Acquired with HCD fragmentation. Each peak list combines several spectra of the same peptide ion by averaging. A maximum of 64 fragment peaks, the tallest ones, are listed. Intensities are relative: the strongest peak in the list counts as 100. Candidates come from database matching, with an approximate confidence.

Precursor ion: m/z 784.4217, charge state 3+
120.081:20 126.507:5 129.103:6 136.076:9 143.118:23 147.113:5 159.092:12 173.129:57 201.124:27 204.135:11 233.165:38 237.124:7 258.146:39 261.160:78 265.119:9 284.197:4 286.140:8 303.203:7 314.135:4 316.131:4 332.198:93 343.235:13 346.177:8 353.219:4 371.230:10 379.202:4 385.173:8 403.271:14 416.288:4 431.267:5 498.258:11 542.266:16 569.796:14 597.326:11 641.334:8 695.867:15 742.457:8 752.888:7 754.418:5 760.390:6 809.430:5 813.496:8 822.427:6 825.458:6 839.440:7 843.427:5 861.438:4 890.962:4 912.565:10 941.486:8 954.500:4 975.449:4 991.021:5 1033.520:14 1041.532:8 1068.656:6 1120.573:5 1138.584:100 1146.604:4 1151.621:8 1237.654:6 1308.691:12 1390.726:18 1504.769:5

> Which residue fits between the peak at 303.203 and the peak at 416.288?
Here the gap is 113.085, a match for leucine or isoleucine (L/I) with its residue mass of 113.084.

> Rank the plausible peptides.
1) SIGIVTYLNPFIGHHNGDIVGK (confident, 99%)

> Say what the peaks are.
147.113 y1+; 204.135 y2+; 303.203 y3+; 416.288 y4+; 839.440 y8+; 1033.520 y10+; 1146.604 y11+; 1390.726 y13+; 695.867 y13++; 1504.769 y14+; 752.888 y14++; 809.430 y15++; 890.962 y16++; 941.486 y17++; 991.021 y18++; 201.124 b2+; 258.146 b3+; 371.230 b4+; 129.103 y1-H2O+; 353.219 b4-H2O+; 173.129 a2+; 343.235 a4+; 284.197 int IGI; 286.140 int GDI; 120.081 imm(F); 136.076 imm(Y)